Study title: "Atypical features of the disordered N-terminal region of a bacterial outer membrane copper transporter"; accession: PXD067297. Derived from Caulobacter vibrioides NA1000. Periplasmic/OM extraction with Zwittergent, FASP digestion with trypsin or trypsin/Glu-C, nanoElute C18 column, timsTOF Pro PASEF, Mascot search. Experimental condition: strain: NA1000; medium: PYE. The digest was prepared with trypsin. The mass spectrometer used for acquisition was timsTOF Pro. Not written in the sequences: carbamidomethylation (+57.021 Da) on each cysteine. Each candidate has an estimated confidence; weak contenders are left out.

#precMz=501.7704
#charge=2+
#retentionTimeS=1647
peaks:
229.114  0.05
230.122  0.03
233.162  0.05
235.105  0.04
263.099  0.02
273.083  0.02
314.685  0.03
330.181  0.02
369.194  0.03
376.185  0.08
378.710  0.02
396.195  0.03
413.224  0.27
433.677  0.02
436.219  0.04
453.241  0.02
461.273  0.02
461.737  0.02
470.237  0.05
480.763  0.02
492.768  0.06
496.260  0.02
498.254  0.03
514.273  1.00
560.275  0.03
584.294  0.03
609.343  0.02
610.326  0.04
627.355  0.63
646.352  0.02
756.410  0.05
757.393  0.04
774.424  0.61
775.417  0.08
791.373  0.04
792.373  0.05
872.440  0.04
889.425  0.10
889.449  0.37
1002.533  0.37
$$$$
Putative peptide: LDFLTTHR
ID confidence: almost certain, 99%
Mods: none
Precursor error: -3.2 ppm
Explained intensity: 82%
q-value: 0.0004
Taxon: Caulobacter vibrioides
Precursor neutral mass: 1001.526 Da
Stretches of unproven order: T6-R8
Peak assignments: 413.224 [y3] | 514.273 [y4] | 627.355 [y5] | 774.424 [y6] | 889.449 [y7] | 376.185 [b3] | 396.195 [y3-NH3] | 496.260 [y4-H2O] | 609.343 [y5-H2O] | 610.326 [y5-NH3] | 756.410 [y6-H2O] | 757.393 [y6-NH3] | 378.710 [y6-H2O(2+)] | 436.219 [y7-H2O(2+)] | 492.768 [prec-H2O(2+)] | 1002.533 [prec] | 235.105 [int DF-CO] | 263.099 [int DF] | 453.241 [int LTTH]